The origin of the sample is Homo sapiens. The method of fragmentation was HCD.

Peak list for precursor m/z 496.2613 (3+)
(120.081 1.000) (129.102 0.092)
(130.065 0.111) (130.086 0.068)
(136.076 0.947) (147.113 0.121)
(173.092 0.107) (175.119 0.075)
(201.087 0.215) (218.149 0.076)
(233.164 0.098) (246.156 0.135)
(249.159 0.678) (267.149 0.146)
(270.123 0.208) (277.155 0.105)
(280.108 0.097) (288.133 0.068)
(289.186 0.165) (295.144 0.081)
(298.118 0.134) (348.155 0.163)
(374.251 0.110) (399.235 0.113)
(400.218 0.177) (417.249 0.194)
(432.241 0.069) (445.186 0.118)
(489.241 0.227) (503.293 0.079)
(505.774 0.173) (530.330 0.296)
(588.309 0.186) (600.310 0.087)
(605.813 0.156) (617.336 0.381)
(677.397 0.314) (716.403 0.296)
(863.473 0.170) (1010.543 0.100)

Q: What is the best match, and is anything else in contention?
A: YLAEFFVNEARK, almost certain, 99%

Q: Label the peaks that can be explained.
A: 147.11 y1, 374.25 y3, 503.29 y4, 617.34 y5, 716.40 y6, 863.47 y7, 432.24 y7++, 1010.54 y8, 505.77 y8++, 605.81 y10++, 277.16 b2, 129.10 y1-H2O, 130.09 y1-NH3, 600.31 y5-NH3, 249.16 a2, 173.09 AE-CO internal, 201.09 AE internal, 267.15 FF-CO internal, 295.14 FF internal, 348.16 AEF internal, 120.08 immonium F, 136.08 immonium Y

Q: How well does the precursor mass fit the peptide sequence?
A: Expected m/z 496.2611; deviation +0.3 ppm.

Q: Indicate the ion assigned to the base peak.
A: m/z 120.081 is immonium F: the immonium ion of phenylalanine.